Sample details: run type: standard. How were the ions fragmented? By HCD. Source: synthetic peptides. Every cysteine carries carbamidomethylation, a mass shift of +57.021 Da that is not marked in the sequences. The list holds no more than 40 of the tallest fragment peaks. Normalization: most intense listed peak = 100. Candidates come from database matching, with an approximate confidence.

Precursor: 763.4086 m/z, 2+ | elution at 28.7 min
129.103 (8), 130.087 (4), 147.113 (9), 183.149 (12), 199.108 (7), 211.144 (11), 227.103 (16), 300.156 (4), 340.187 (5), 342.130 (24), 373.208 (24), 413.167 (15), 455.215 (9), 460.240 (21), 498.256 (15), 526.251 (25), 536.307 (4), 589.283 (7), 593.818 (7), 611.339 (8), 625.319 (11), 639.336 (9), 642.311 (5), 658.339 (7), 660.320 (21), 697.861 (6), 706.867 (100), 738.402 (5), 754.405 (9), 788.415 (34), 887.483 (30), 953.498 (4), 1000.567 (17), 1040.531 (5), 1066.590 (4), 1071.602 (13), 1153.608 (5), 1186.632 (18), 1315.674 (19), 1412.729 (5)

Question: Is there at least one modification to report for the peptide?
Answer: Nope.

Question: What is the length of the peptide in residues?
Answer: 14 residues in total.

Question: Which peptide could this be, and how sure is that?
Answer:
* LPEDALVKAESPEK (prob. 99%)

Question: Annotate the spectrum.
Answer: 129.103 [y_1-18], 130.087 [y_1-17], 147.113 [y_1], 183.149 [a_2], 199.108 [int. PE-28], 211.144 [b_2], 227.103 [int. PE], 300.156 [int. DAL], 340.187 [b_3], 342.130 [int. PED], 373.208 [y_3], 413.167 [int. PEDA], 455.215 [b_4], 460.240 [y_4], 498.256 [a_5], 526.251 [b_5], 536.307 [y_10^2+], 589.283 [y_5], 593.818 [y_11^2+], 611.339 [a_6], 625.319 [int. PEDALV], 639.336 [b_6], 642.311 [y_6-18], 658.339 [y_12^2+], 660.320 [y_6], 697.861 [y_13-18^2+], 706.867 [y_13^2+], 738.402 [b_7], 754.405 [p-18^2+], 788.415 [y_7], 887.483 [y_8], 1000.567 [y_9], 1071.602 [y_10], 1153.608 [b_11], 1186.632 [y_11], 1315.674 [y_12], 1412.729 [y_13]

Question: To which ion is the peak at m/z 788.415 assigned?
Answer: Ion y_7 is the peak at m/z 788.415: the last 7 residues (KAESPEK), charge 1+.

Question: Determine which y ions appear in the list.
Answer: y1, y3, y4, y5, y6, y7, y8, y9, y10, y11, y12 and y13.

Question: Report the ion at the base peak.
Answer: At m/z 706.867: y_13^2+, corresponding to the last 13 residues (PEDALVKAESPEK), charge 2+.